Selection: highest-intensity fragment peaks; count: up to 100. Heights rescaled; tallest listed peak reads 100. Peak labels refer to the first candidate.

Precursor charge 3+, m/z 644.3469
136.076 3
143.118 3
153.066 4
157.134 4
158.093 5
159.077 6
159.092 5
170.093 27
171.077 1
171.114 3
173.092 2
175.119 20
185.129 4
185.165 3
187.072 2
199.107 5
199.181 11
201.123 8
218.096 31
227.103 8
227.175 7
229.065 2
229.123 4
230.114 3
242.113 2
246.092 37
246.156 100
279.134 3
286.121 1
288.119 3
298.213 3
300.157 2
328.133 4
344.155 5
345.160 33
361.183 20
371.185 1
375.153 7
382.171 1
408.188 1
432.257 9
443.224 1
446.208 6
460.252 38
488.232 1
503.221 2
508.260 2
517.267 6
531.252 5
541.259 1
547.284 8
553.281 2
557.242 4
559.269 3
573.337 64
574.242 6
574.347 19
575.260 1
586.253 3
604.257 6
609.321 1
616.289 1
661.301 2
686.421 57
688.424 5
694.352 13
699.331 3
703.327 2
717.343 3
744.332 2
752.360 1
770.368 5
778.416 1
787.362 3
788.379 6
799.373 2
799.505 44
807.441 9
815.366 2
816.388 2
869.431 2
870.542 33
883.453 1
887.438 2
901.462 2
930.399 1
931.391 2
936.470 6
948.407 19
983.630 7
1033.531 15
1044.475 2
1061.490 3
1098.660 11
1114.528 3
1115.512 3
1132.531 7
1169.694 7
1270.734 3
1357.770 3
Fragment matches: y1+ 175.119 | y2+ 246.156 | y3+ 361.183 | y4+ 460.252 | y5+ 573.337 | y6+ 686.421 | y7+ 799.505 | y8+ 870.542 | y9+ 983.630 | y10+ 1098.660 | y11+ 1169.694 | y12+ 1270.734 | y13+ 1357.770 | b2+ 246.092 | b3+ 345.160 | b4+ 446.208 | b7+ 661.301 | b10+ 948.407 | b11+ 1061.490 | b12+ 1132.531 | y1-NH3+ 158.093 | y3-NH3+ 344.155 | y4-NH3+ 443.224 | b2-NH3+ 229.065 | b3-NH3+ 328.133 | b6-NH3+ 557.242 | b8-H2O+ 744.332 | b9-H2O+ 815.366 | b10-H2O+ 930.399 | b10-NH3+ 931.391 | b11-NH3+ 1044.475 | b12-H2O+ 1114.528 | b12-NH3+ 1115.512 | a2+ 218.096 | int LA-CO 157.134 | int TG 159.077 | int TA 173.092 | int LA 185.129 | int AD 187.072 | int LL-CO 199.181 | int VT 201.123 | int LL 227.175 | int TGA 230.114 | int TAD 288.119 | int LAL 298.213 | int ADL 300.157 | int STAD 375.153
Potential peptides: {"NMVTGASTADLALLLVDAR": 0.99}
Intensity explained: 73%
Bond coverage: 16 of 18
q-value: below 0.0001
From protein: sulfate adenylyltransferase (cysN, Q0RNX8)
Observed mass: 1930.019 Da
Residues whose order the peaks leave open: N1-M2, G5-A6
Probable co-eluting peptide: VAWTAEELPELFDSAVR, charge 3, m/z 645.00; its peaks: b2+ 171.114 | y4+ 432.257 | y5+ 547.284 | y6+ 694.352 | b7+ 787.362 | y7+ 807.441 | y9+ 1033.531

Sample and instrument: Species sampled: Frankia alni ACN14a. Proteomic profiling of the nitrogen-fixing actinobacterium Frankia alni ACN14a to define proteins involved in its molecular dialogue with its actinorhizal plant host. Sample conditions: strain: ACN14a. Proteolysis was carried out with trypsin. Acquisition instrument: Q Exactive.